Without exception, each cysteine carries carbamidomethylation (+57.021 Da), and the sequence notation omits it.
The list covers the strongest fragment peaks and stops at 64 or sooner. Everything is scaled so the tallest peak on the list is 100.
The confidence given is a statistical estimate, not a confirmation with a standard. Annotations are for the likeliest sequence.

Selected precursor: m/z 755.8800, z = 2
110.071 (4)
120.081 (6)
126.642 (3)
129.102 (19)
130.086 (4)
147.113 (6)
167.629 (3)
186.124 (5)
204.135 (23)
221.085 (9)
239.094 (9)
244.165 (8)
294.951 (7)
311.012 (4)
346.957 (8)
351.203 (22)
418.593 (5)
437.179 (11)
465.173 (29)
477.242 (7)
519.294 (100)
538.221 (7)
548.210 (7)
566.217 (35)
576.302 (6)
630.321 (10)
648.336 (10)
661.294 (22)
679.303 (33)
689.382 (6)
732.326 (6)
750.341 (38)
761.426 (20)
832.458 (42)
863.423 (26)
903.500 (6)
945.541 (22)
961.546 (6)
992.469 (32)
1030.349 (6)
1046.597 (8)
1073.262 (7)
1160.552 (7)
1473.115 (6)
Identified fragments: 110.071 imm(H) | 120.081 imm(F) | 129.102 y1-H2O | 130.086 y1-NH3 | 147.113 y1 | 186.124 y2-H2O | 204.135 y2 | 351.203 y3 | 437.179 a4 | 465.173 b4 | 519.294 y5 | 548.210 b5-H2O | 566.217 b5 | 630.321 y6-H2O | 648.336 y6 | 661.294 b6-H2O | 679.303 b6 | 732.326 b7-H2O | 750.341 b7 | 761.426 y7 | 832.458 y8 | 863.423 b8 | 945.541 y9 | 992.469 b9 | 1046.597 y10 | 1160.552 b11
Sequence: [-17.0265]-QESHTLALEPAFGK
Probability correct: 99%
Formula: C68H103N17O22 | Mass error: -0.6 ppm | Share of listed intensity explained: 83% | Protein: T-complex protein 10A homolog 1 (TCP10L, Q8TDR4) | Protein positions: 115-128 | Protein's organism: Homo sapiens | Measured neutral mass: 1509.745 Da | Order not shown by the fragments: Q1-H4, P10-A11

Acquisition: The sample was sourced from Homo sapiens. Which fragmentation method? HCD.